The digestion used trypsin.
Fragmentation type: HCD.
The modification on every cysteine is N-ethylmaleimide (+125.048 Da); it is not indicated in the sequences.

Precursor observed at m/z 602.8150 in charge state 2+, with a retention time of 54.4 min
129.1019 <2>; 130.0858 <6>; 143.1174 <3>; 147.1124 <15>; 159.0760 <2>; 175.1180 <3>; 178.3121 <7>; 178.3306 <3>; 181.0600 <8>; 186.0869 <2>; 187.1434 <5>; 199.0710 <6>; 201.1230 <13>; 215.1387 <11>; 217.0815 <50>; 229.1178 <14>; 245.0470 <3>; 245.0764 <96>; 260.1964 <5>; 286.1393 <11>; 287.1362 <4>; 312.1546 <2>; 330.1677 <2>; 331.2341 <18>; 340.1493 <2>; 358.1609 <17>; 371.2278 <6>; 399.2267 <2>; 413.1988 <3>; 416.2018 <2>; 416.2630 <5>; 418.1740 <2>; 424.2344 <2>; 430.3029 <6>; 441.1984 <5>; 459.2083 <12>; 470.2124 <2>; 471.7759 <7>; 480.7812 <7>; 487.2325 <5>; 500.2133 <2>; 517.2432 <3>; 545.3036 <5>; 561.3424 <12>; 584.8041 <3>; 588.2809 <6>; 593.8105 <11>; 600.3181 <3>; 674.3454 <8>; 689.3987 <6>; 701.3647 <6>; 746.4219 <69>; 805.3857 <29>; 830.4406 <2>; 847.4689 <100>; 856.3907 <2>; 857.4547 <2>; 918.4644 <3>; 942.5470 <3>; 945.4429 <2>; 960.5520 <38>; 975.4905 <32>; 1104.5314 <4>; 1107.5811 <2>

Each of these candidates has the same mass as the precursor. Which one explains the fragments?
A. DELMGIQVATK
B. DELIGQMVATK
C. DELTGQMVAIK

DELTGQMVAIK, choice C.

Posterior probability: 99%
What each peak is: 129.1019 -> y1-H2O, 130.0858 -> y1-NH3, 147.1124 -> y1, 159.0760 -> int TG, 186.0869 -> int GQ, 187.1434 -> int LT-CO, 215.1387 -> int LT, 217.0815 -> a2, 245.0764 -> b2, 260.1964 -> y2, 287.1362 -> int TGQ, 330.1677 -> a3, 331.2341 -> y3, 340.1493 -> b3-H2O, 358.1609 -> b3, 418.1740 -> int TGQM, 424.2344 -> y8++, 430.3029 -> y4, 441.1984 -> b4-H2O, 459.2083 -> b4, 471.7759 -> y9-H2O++, 480.7812 -> y9++, 545.3036 -> y10++, 561.3424 -> y5, 593.8105 -> parent-H2O++, 689.3987 -> y6, 746.4219 -> y7, 830.4406 -> y8-NH3, 847.4689 -> y8, 856.3907 -> b8-H2O, 942.5470 -> y9-H2O, 945.4429 -> b9, 960.5520 -> y9